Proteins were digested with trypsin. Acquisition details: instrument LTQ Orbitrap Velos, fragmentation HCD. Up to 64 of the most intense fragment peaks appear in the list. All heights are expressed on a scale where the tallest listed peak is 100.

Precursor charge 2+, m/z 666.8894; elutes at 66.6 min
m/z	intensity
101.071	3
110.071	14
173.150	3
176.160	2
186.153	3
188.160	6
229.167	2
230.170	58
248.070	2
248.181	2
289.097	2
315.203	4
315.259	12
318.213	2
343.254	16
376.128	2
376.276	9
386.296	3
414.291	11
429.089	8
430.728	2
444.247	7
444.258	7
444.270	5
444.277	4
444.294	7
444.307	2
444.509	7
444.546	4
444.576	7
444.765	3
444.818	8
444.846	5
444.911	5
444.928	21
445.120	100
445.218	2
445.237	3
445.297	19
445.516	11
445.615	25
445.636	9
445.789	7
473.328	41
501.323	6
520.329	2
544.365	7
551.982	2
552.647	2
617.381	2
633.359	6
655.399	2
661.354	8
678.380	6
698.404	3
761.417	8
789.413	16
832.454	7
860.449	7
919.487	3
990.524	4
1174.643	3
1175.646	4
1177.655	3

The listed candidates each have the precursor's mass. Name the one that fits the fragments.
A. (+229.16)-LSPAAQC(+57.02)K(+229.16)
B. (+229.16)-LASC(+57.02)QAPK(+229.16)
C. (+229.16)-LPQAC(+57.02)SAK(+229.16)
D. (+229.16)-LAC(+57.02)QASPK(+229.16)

B; (+229.16)-LASC(+57.02)QAPK(+229.16). The counts of b and y ions that match are 3 for A, 12 for B, 3 for C and 7 for D.

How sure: 0.99
Identified fragments: 376.276 [y1], 473.328 [y2], 544.365 [y3], 832.454 [y5], 919.487 [y6], 990.524 [y7], 343.254 [b1], 414.291 [b2], 501.323 [b3], 661.354 [b4], 789.413 [b5], 860.449 [b6], 655.399 [y4-NH3], 315.259 [a1], 386.296 [a2], 633.359 [a4], 761.417 [a5], 376.128 [int. SC(+57.02)Q], 101.071 [imm. Q], 230.170 [tag ion]